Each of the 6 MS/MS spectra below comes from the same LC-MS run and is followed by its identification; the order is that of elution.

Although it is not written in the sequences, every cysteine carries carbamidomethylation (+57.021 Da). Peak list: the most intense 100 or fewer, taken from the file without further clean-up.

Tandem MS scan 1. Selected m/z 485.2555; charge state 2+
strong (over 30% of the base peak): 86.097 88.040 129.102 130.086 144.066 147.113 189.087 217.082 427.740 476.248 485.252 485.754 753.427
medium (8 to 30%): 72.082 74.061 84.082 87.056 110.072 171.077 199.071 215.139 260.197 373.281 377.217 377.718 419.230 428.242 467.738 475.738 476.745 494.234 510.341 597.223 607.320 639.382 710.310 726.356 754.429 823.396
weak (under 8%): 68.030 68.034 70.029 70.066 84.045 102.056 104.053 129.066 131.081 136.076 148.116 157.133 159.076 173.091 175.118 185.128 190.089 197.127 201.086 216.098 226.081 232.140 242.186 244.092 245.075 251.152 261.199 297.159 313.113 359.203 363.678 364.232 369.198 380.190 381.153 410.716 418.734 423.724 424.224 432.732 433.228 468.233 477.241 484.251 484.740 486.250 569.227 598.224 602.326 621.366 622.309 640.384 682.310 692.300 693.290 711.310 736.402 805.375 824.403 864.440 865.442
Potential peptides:
- DTNEHLLK, 0.99
Fragment annotation:
- 74.061: Imm-T
- 84.045: Imm-E-H2O
- 84.082: Imm-K-NH3
- 86.097: Imm-L/I
- 87.056: Imm-N
- 88.040: a1
- 102.056: Imm-E
- 110.072: Imm-H
- 129.102: y1-H2O
- 130.086: y1-NH3
- 147.113: y1
- 148.116: y1 iso1
- 189.087: a2
- 190.089: a2 iso1
- 199.071: b2-H2O
- 216.098: internal-TN
- 217.082: b2
- 226.081: internal-NE-H2O
- 242.186: y2-H2O
- 244.092: internal-NE
- 251.152: internal-HL
- 260.197: y2
- 261.199: y2 iso1
- 313.113: b3-H2O
- 364.232: internal-HLL
- 373.281: y3
- 377.217: y6(2+)
- 377.718: y6(2+) iso1
- 380.190: internal-EHL
- 381.153: internal-NEH
- 418.734: y7-H2O(2+)
- 419.230: y7-NH3(2+)
- 427.740: y7(2+)
- 428.242: y7(2+) iso1
- 476.248: parent-H2O(2+)
- 476.745: parent-H2O(2+) iso1
- 485.252: parent(2+)
- 485.754: parent(2+) iso1
- 494.234: internal-NEHL
- 510.341: y4
- 597.223: b5
- 598.224: b5 iso1
- 639.382: y5
- 640.384: y5 iso1
- 692.300: b6-H2O
- 693.290: b6-NH3
- 710.310: b6
- 711.310: b6 iso1
- 736.402: y6-NH3
- 753.427: y6
- 754.429: y6 iso1
- 823.396: b7
- 824.403: b7 iso1

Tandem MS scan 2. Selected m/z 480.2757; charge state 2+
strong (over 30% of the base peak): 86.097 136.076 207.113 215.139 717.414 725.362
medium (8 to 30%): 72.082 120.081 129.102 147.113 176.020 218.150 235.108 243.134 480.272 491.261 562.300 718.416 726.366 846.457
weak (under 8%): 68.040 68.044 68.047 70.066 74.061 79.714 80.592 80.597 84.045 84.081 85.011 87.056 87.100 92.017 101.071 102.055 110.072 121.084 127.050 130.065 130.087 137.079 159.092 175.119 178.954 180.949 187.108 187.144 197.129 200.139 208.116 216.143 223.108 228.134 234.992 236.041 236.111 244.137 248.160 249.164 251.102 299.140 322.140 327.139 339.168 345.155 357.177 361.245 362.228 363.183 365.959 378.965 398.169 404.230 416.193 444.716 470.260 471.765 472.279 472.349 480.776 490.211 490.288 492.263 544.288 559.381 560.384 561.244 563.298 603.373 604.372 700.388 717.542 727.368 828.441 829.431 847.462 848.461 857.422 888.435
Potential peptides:
- LENLELTK, 0.99
Fragment annotation:
- 74.061: Imm-T
- 84.045: Imm-E-H2O
- 84.081: Imm-K-NH3
- 86.097: Imm-L/I
- 87.056: Imm-N
- 87.100: Imm-L/I iso1
- 102.055: Imm-E
- 129.102: y1-H2O
- 130.087: y1-NH3
- 147.113: y1
- 215.139: a2
- 216.143: a2 iso1
- 243.134: b2
- 244.137: b2 iso1
- 248.160: y2
- 249.164: y2 iso1
- 339.168: b3-H2O
- 357.177: b3
- 361.245: y3
- 470.260: b4
- 471.765: parent-NH3(2+)
- 472.279: y4-H2O
- 480.272: parent(2+)
- 480.776: parent(2+) iso1
- 490.288: y4
- 603.373: y5
- 604.372: y5 iso1
- 700.388: y6-NH3
- 717.414: y6
- 718.416: y6 iso1
- 828.441: y7-H2O
- 829.431: y7-NH3
- 846.457: y7
- 847.462: y7 iso1
- 848.461: y7 iso2

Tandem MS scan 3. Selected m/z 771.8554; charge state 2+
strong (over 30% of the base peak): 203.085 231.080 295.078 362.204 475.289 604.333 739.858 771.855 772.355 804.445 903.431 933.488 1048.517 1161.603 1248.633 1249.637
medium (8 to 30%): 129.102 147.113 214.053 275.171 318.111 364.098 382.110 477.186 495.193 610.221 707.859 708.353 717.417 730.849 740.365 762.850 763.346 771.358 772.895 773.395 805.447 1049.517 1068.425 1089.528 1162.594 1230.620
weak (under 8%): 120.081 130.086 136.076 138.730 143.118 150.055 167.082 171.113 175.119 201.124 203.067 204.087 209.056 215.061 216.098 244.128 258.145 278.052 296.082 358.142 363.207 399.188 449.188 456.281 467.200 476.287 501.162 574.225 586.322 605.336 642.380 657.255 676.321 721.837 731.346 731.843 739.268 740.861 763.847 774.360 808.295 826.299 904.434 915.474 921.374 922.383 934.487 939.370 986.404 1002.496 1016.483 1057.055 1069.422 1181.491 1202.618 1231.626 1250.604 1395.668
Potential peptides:
- M(ox)M(ox)SLDESLEISQK, 0.99
Fragment annotation:
- 129.102: y1-H2O
- 130.086: y1-NH3
- 147.113: y1
- 201.124: internal-SL
- 216.098: internal-SQ
- 231.080: b2-CH4SO
- 258.145: y2-NH3
- 275.171: y2
- 295.078: b2
- 296.082: b2 iso1
- 318.111: b3-CH4SO
- 362.204: y3
- 363.207: y3 iso1
- 364.098: b3-H2O
- 382.110: b3
- 467.200: a4
- 475.289: y4
- 477.186: b4-H2O
- 495.193: b4
- 586.322: y5-H2O
- 604.333: y5
- 605.336: y5 iso1
- 610.221: b5
- 717.417: y6
- 739.268: b6
- 739.858: parent-CH4SO(2+)
- 740.365: parent-CH4SO(2+) iso1
- 740.861: parent-CH4SO(2+) iso2
- 762.850: parent-H2O(2+)
- 763.346: parent-H2O(2+) iso1
- 763.847: parent-H2O(2+) iso2
- 771.855: parent(2+)
- 772.355: parent(2+) iso1
- 804.445: y7
- 805.447: y7 iso1
- 808.295: b7-H2O
- 826.299: b7
- 915.474: y8-H2O
- 921.374: b8-H2O
- 922.383: b8-H2O iso1
- 933.488: y8
- 934.487: y8 iso1
- 939.370: b8
- 1048.517: y9
- 1049.517: y9 iso1
- 1068.425: b9
- 1069.422: b9 iso1
- 1161.603: y10
- 1230.620: y11-H2O
- 1231.626: y11-H2O iso1
- 1248.633: y11
- 1249.637: y11 iso1
- 1395.668: y12

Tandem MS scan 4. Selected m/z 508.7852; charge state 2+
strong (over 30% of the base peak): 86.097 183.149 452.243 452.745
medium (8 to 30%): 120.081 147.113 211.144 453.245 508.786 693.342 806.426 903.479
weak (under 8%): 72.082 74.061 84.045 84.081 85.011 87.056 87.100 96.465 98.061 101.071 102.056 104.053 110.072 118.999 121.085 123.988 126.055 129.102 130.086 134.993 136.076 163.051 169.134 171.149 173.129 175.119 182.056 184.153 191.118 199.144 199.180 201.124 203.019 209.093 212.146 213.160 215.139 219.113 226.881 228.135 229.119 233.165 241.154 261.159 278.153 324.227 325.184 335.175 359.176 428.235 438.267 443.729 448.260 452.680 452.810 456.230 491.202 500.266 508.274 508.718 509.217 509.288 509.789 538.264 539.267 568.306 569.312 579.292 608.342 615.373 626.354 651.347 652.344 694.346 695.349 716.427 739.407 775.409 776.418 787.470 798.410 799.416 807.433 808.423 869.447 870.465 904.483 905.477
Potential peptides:
- LPLNMIGMK, 0.99
Fragment annotation:
- 84.081: Imm-K-NH3
- 86.097: Imm-L/I
- 87.056: Imm-N
- 87.100: Imm-L/I iso1
- 104.053: Imm-M
- 129.102: y1-H2O
- 130.086: y1-NH3
- 147.113: y1
- 183.149: a2
- 184.153: a2 iso1
- 211.144: b2
- 212.146: b2 iso1
- 228.135: internal-LN
- 278.153: y2
- 324.227: b3
- 335.175: y3
- 359.176: internal-LNM
- 438.267: b4
- 443.729: y8-NH3(2+)
- 448.260: y4
- 452.243: y8(2+)
- 452.745: y8(2+) iso1
- 453.245: y8(2+) iso2
- 456.230: internal-PLNM
- 508.786: parent(2+)
- 509.288: parent(2+) iso1
- 509.789: parent(2+) iso2
- 569.312: b5
- 693.342: y6
- 694.346: y6 iso1
- 695.349: y6 iso2
- 806.426: y7
- 807.433: y7 iso1
- 870.465: b8
- 903.479: y8
- 904.483: y8 iso1

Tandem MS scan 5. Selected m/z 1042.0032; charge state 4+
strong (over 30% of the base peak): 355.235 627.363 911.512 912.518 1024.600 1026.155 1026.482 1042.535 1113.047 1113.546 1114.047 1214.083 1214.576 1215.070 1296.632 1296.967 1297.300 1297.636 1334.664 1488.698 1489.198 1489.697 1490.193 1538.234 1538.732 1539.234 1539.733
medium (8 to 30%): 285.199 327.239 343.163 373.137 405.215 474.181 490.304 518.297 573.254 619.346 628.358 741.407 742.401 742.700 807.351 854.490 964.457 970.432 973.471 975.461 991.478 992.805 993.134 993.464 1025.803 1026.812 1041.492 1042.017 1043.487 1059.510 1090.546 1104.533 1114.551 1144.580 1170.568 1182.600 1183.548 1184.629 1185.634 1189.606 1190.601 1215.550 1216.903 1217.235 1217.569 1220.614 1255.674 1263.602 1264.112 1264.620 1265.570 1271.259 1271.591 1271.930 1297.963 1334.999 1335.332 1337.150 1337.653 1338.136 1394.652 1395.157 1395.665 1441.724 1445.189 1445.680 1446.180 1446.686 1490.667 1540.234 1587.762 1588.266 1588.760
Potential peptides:
- GILAYTEDQVVSTDFVSDPHSSIFDADACIGLNPHFVK, 0.99
Fragment annotation:
- 327.239: a4
- 343.163: internal-DQV
- 355.235: b4
- 373.137: internal-EDQ
- 474.181: internal-TEDQ
- 490.304: a5
- 518.297: b5
- 619.346: b6
- 627.363: y5
- 741.407: y6
- 854.490: y7
- 911.512: y8
- 912.518: y8 iso1
- 973.471: b9-H2O
- 991.478: b9
- 992.805: y27(3+)
- 993.134: y27(3+) iso1
- 993.464: y27(3+) iso2
- 1024.600: y9
- 1090.546: b10
- 1104.533: y20-NH3(2+)
- 1113.047: y20(2+)
- 1113.546: y20(2+) iso1
- 1114.047: y20(2+) iso2
- 1114.551: y20(2+) iso3
- 1170.568: y21(2+)
- 1184.629: y10
- 1185.634: y10 iso1
- 1189.606: b11
- 1190.601: b11 iso1
- 1214.083: y22(2+)
- 1214.576: y22(2+) iso1
- 1215.070: y22(2+) iso2
- 1255.674: y11
- 1263.602: y23(2+)
- 1264.112: y23(2+) iso1
- 1264.620: y23(2+) iso2
- 1296.632: b24-NH3(2+)
- 1337.150: y24(2+)
- 1337.653: y24(2+) iso1
- 1394.652: y25(2+)
- 1395.157: y25(2+) iso1
- 1395.665: y25(2+) iso2
- 1441.724: y13
- 1445.189: y26(2+)
- 1445.680: y26(2+) iso1
- 1446.180: y26(2+) iso2
- 1446.686: y26(2+) iso3
- 1488.698: y27(2+)
- 1489.198: y27(2+) iso1
- 1489.697: y27(2+) iso2
- 1490.193: y27(2+) iso3
- 1538.234: y28(2+)
- 1538.732: y28(2+) iso1
- 1539.234: y28(2+) iso2
- 1539.733: y28(2+) iso3
- 1587.762: y29(2+)
- 1588.266: y29(2+) iso1
- 1588.760: y29(2+) iso2

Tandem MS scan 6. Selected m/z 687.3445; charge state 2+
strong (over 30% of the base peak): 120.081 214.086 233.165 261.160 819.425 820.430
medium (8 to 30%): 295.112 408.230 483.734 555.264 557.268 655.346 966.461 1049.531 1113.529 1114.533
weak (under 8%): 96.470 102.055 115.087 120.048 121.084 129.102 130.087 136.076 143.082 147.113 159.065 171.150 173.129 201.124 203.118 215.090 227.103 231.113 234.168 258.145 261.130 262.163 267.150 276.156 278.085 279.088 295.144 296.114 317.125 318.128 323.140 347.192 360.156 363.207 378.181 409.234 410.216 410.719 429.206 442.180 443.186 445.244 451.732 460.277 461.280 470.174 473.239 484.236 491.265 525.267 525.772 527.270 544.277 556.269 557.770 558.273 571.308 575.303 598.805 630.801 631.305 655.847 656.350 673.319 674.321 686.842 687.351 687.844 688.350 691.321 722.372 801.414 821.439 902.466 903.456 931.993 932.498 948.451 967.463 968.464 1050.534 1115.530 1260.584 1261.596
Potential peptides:
- LFFM(ox)PFDLAEK, 0.99
Fragment annotation:
- 102.055: Imm-E
- 120.081: Imm-F
- 121.084: Imm-F iso1
- 129.102: y1-H2O
- 130.087: y1-NH3
- 147.113: y1
- 233.165: a2
- 234.168: a2 iso1
- 258.145: y2-H2O
- 261.160: b2
- 262.163: b2 iso1
- 267.150: internal-FF-CO
- 276.156: y2
- 295.112: internal-FM(ox)
- 295.144: internal-FF
- 296.114: internal-FM(ox) iso1
- 347.192: y3
- 360.156: internal-PFD
- 408.230: b3
- 409.234: b3 iso1
- 410.216: y7(2+)
- 410.719: y7(2+) iso1
- 442.180: internal-FFM(ox)
- 443.186: internal-FFM(ox) iso1
- 451.732: y8-CH4SO(2+)
- 460.277: y4
- 461.280: y4 iso1
- 473.239: internal-PFDL
- 483.734: y8(2+)
- 484.236: y8(2+) iso1
- 491.265: b4-CH4SO
- 525.267: y9-CH4SO(2+)
- 525.772: y9-CH4SO(2+) iso1
- 527.270: a4
- 544.277: internal-PFDLA
- 555.264: b4
- 556.269: b4 iso1
- 557.268: y9(2+)
- 557.770: y9(2+) iso1
- 558.273: y9(2+) iso2
- 575.303: y5
- 598.805: y10-CH4SO(2+)
- 630.801: y10(2+)
- 631.305: y10(2+) iso1
- 655.346: parent-CH4SO(2+)
- 655.847: parent-CH4SO(2+) iso1
- 656.350: parent-CH4SO(2+) iso2
- 673.319: internal-PFDLAE
- 674.321: internal-PFDLAE iso1
- 722.372: y6
- 801.414: y7-H2O
- 819.425: y7
- 820.430: y7 iso1
- 821.439: y7 iso2
- 902.466: y8-CH4SO
- 948.451: y8-H2O
- 966.461: y8
- 967.463: y8 iso1
- 968.464: y8 iso2
- 1049.531: y9-CH4SO
- 1050.534: y9-CH4SO iso1
- 1113.529: y9
- 1114.533: y9 iso1
- 1115.530: y9 iso2

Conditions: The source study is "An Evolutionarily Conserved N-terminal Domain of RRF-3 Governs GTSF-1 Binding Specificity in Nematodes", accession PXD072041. Organisms in this study: Caenorhabditis briggsae and Pristionchus pacificus. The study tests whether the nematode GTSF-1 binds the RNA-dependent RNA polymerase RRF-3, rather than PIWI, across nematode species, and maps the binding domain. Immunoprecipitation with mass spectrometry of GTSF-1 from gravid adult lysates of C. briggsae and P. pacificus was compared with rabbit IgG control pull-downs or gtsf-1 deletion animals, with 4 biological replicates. Recorded for this sample: material: whole animals (gravid adults); genotype: wild type; treatment: IgG control (rabbit IgG); time: adult; extract: immunoprecipitation. Enzymatic digestion was performed using trypsin. Mass spectrometer Q Exactive Plus, fragmentation HCD.